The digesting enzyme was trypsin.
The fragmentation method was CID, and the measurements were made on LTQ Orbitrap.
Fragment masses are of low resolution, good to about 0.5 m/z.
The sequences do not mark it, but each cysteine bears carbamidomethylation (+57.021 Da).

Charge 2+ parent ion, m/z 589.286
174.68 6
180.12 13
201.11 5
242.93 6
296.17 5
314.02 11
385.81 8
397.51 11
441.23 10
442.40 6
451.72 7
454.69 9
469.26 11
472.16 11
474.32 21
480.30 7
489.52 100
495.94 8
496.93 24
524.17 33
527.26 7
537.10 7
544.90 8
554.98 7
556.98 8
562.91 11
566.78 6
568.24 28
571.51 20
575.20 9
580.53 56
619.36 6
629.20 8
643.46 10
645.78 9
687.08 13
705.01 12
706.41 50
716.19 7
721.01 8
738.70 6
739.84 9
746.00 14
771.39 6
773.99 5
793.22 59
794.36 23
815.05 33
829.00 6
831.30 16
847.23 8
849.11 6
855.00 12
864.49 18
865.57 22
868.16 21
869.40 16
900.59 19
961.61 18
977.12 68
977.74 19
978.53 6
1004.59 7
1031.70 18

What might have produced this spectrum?
AEIASHQMYK
Confidence: 0.99
Close rivals: none

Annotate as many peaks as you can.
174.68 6 ?
180.12 13 ?
201.11 5 b2+
242.93 6 ?
296.17 5 b3-H2O+
314.02 11 b3+
385.81 8 ?
397.51 11 y6++
441.23 10 y3+
442.40 6 ?
451.72 7 ?
454.69 9 ?
469.26 11 ?
472.16 11 b5+
474.32 21 ?
480.30 7 ?
489.52 100 y8++
495.94 8 ?
496.93 24 ?
524.17 33 ?
527.26 7 ?
537.10 7 ?
544.90 8 ?
554.98 7 ?
556.98 8 ?
562.91 11 ?
566.78 6 ?
568.24 28 ?
571.51 20 ?
575.20 9 ?
580.53 56 prec-H2O++
619.36 6 ?
629.20 8 ?
643.46 10 ?
645.78 9 ?
687.08 13 ?
705.01 12 ?
706.41 50 y5+
716.19 7 ?
721.01 8 ?
738.70 6 ?
739.84 9 ?
746.00 14 ?
771.39 6 ?
773.99 5 ?
793.22 59 y6+
794.36 23 y6+ iso1
815.05 33 ?
829.00 6 ?
831.30 16 ?
847.23 8 ?
849.11 6 ?
855.00 12 ?
864.49 18 y7+
865.57 22 ?
868.16 21 ?
869.40 16 ?
900.59 19 ?
961.61 18 ?
977.12 68 ?
977.74 19 y8+
978.53 6 ?
1004.59 7 ?
1031.70 18 b9+

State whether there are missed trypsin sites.
No, none.